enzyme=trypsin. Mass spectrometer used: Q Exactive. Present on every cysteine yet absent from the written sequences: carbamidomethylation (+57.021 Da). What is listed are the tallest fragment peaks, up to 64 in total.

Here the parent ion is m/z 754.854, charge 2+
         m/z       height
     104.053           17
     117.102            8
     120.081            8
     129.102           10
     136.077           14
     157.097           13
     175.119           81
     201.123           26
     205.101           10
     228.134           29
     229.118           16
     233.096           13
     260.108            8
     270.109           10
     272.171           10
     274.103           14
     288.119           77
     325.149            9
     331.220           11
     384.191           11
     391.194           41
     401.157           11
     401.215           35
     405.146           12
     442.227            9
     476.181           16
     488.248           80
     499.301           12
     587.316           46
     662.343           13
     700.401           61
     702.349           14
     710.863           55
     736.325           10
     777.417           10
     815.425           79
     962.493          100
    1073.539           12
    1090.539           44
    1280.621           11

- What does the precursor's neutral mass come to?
  The calculation (m/z − 1.00728) × 2 returns 1507.693 Da.

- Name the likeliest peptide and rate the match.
  ADTMQFDLVSPER
Estimated probability: 99%
Alternative assignments: nothing close

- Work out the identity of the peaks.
    962.493 y8
  175.119 y1
  488.248 y4
  815.425 y7
  288.119 b3
  700.401 y6
  587.316 y5
  401.215 y3
  201.123 internal DL-CO
  104.053 imm(M)
  476.181 internal DTMQ
  229.118 internal DL
  233.096 internal TM
  1073.539 y9-NH3
  384.191 y3-NH3
  270.109 b3-H2O
  205.101 internal TM-CO
  260.108 internal MQ
  120.081 imm(F)

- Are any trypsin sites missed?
  None.

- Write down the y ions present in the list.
  y1, y3, y4, y5, y6, y7 and y8.

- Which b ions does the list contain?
  b3.